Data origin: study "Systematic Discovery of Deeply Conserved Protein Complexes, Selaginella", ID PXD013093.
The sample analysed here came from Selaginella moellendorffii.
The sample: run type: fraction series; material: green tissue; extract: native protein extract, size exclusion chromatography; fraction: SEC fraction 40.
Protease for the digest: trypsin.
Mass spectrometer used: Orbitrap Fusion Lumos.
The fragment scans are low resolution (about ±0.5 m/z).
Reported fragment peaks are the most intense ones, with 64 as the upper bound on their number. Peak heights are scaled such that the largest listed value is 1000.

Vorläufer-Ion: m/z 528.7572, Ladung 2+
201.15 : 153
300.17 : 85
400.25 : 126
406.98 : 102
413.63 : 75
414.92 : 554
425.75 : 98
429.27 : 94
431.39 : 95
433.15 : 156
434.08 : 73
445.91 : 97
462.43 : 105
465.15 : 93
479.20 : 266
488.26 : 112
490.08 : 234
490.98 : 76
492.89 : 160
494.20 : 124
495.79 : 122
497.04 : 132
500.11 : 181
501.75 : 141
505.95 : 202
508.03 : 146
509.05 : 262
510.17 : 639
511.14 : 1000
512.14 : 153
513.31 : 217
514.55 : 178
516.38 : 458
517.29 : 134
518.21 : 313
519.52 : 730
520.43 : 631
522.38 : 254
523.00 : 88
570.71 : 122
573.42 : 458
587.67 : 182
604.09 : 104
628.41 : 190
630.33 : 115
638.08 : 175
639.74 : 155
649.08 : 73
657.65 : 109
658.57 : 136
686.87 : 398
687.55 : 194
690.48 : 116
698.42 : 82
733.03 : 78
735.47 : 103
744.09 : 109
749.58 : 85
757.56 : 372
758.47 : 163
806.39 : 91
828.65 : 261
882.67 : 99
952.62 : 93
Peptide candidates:
1. DLAENNPGAR (confidence 0.98)
Elemental formula: C42H69N15O17
Calculated mass: 1055.4996 Da
Error: +0.2 ppm
Explained intensity: 22%
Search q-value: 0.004
Measured neutral mass: 1055.500 Da
Identified fragments: b3 at 300.17 | y4 at 400.25 | y8^2 at 414.92 | b4 at 429.27 | precursor-H2O^2 at 519.52 | y6 at 628.41 | b6 at 657.65 | y7 at 757.56 | y7 13C at 758.47 | y8 at 828.65 | b9 at 882.67